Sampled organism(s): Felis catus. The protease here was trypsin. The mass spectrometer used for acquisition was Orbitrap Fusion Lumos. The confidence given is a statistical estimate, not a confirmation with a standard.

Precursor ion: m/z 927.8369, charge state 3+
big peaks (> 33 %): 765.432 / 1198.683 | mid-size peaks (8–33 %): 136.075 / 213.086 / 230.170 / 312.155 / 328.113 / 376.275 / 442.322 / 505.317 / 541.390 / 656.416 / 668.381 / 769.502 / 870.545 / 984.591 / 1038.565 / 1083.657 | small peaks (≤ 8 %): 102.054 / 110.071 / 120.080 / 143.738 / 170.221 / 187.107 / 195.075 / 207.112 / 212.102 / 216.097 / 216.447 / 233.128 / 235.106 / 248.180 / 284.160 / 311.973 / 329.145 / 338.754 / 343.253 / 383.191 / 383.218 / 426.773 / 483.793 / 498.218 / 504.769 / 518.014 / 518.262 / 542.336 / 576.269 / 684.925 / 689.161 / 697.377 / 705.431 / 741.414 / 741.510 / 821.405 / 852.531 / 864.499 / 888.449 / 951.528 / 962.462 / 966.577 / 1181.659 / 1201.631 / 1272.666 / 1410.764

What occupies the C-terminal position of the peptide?
K (lysine).

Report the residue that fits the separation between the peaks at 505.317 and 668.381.
The interval measures 163.064 and matches tyrosine (Y), residue mass 163.063.

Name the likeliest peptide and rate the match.
- (tmt)-LVVDLTNVDPDVAYSSVPYEK(tmt): 0.99

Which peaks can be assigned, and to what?
376.275: y1 | 505.317: y2 | 668.381: y3 | 765.432: y4 | 383.218: y4(2+) | 864.499: y5 | 951.528: y6 | 1038.565: y7 | 1201.631: y8 | 1272.666: y9 | 343.253: b1 | 442.322: b2 | 541.390: b3 | 656.416: b4 | 769.502: b5 | 870.545: b6 | 984.591: b7 | 1083.657: b8 | 1198.683: b9 | 1410.764: b11 | 852.531: b6-H2O | 966.577: b7-H2O | 1181.659: b9-NH3 | 741.510: a5 | 187.107: internal SV | 207.112: internal AY-CO | 213.086: internal DP | 216.097: internal TN | 235.106: internal AY | 284.160: internal SVP | 312.155: internal VDP | 328.113: internal DPD | 329.145: internal NVD | 383.191: internal PDVA | 102.054: imm E | 136.075: imm Y | 230.170: cleaved tag